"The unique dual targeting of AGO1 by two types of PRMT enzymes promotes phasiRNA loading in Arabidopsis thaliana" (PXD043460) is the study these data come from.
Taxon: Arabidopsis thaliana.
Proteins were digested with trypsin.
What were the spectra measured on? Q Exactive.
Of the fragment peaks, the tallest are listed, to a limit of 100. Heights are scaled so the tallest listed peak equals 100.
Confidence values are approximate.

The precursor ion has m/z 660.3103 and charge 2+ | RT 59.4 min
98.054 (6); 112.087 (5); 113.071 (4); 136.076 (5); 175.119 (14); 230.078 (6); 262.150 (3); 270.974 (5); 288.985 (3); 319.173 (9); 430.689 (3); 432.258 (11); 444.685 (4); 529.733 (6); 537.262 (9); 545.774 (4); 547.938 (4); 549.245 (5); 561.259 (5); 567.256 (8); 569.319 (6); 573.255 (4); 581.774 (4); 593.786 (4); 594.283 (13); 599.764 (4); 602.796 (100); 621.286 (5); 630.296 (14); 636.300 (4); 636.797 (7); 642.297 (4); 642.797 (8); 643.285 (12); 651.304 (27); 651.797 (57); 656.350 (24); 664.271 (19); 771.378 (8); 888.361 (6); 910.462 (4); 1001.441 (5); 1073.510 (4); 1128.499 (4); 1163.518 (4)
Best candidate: DNYRDSHLGSR
Confidence: 0.99
Mods: none; Molecular formula: C53H82N20O20; Explained intensity: 76%; Backbone bonds with an ion: 9 of 10; Measured neutral mass: 1318.606 Da
Labelled peaks: y1 (175.119), y2 (262.150), y3 (319.173), y4 (432.258), y5 (569.319), y6 (656.350), y7 (771.378), y9^2+ (545.774), y10^2+ (602.796), b2 (230.078), b4 (549.245), b5 (664.271), b7 (888.361), b7^2+ (444.685), b8 (1001.441), b9^2+ (529.733), b10^2+ (573.255), y9-17 (1073.510), y9-17^2+ (537.262), y10-18^2+ (593.786), y10-17^2+ (594.283), p-18^2+ (651.304), p-17^2+ (651.797), immonium R-17 (112.087), immonium Y (136.076)